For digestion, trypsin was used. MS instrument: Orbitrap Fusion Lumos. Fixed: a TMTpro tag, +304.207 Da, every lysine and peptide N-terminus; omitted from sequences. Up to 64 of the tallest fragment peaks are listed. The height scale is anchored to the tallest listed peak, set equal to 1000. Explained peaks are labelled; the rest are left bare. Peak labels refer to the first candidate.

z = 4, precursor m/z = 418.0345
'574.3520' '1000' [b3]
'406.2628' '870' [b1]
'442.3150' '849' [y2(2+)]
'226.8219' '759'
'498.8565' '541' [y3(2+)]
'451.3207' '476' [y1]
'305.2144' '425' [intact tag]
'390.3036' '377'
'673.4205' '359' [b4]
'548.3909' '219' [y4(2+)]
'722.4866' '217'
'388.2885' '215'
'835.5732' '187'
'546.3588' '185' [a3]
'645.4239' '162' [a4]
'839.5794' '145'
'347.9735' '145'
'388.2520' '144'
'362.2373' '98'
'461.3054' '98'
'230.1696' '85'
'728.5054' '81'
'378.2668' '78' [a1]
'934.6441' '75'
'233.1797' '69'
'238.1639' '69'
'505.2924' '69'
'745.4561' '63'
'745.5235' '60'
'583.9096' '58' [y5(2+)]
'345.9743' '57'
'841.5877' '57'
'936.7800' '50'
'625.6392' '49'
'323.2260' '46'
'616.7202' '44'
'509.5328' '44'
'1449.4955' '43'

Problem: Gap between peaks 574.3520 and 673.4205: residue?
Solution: A residue mass of 99.0684, that of valine (V), matches the observed gap of 99.0685.

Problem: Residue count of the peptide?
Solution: It contains 7 residues.

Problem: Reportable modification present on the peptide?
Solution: Negative.

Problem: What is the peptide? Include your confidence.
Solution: {"TPAVIKK": "very high"}